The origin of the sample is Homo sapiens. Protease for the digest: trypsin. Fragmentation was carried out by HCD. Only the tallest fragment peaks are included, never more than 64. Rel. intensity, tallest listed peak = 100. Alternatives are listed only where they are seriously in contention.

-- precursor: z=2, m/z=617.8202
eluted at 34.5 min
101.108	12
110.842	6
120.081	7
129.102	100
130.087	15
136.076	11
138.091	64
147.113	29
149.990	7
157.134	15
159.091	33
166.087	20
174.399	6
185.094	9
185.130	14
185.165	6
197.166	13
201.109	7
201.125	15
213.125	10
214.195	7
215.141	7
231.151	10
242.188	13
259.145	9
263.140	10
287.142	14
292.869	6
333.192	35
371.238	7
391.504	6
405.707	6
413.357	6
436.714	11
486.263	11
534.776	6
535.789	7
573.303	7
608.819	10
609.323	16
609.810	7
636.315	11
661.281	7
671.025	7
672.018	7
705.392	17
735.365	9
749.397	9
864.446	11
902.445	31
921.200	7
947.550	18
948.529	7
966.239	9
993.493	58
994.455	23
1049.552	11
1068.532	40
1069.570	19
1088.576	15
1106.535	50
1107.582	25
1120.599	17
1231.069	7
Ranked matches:
- KLEDLSSEWK (prob. 99%)
Modified residues: none | Molecular formula: C55H87N13O19 | Mass error: +1.4 ppm | Matched intensity: 34% | Organism: Homo sapiens
Fragment ions:
147.113 → y1
333.192 → y2
1106.535 → y9
242.188 → b2
486.263 → b4
902.445 → b8
129.102 → y1-H2O
130.087 → y1-NH3
101.108 → a1
214.195 → a2
608.819 → prec-H2O^2
159.091 → immonium W